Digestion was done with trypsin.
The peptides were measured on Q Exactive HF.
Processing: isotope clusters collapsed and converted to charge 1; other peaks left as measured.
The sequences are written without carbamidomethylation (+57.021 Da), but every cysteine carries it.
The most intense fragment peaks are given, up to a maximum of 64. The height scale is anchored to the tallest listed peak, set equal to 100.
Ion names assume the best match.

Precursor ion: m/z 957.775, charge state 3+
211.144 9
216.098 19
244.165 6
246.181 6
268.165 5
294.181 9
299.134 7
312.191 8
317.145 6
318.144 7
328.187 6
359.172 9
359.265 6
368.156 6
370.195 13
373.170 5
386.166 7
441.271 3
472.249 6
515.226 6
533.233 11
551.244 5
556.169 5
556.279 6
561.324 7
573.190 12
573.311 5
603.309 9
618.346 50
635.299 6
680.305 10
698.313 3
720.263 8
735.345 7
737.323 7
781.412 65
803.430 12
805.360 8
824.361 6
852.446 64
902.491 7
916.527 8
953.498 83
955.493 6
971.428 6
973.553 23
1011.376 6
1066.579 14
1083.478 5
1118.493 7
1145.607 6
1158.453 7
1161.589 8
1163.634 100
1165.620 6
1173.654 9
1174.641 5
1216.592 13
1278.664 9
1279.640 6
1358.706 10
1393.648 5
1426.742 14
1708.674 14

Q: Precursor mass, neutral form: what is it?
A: Take the m/z, subtract 1.00728, multiply what remains by 3, and you get 2870.303 Da.

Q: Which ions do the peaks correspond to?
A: 246.181 y2 +VK; 359.265 y3 +L; 561.324 y5 +SD; 618.346 y6 +G; 781.412 y7 +Y; 852.446 y8 +A; 953.498 y9 +T; 1066.579 y10 +L; 1163.634 y11 +P; 1278.664 y12 +D; 216.098 b2 +SQ; 317.145 b3 +T; 551.244 b5 +SF; 698.313 b6 +F; 1708.674 b17; 1145.607 y11-H2O; 573.311 y11-H2O²⁺; 299.134 b3-H2O; 386.166 b4-H2O; 533.233 b5-H2O; 680.305 b6-H2O; 737.323 b7-H2O; 824.361 b8-H2O; 971.428 b9-H2O; 1118.493 b10-H2O; 211.144 internal PL; 294.181 internal PLT-H2O; 312.191 internal PLT; 328.187 internal DLV; 373.170 internal GSDL

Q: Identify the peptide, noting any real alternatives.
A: SQTSFFGSFFGGGGNDDPLTAYGSDLVK [0.99]

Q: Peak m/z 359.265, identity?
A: m/z 359.265 = y3; the last 3 residues (LVK), charge 1+.

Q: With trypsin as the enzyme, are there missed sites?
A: Count: 0.

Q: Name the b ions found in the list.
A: b2, b3, b5, b6 and b17.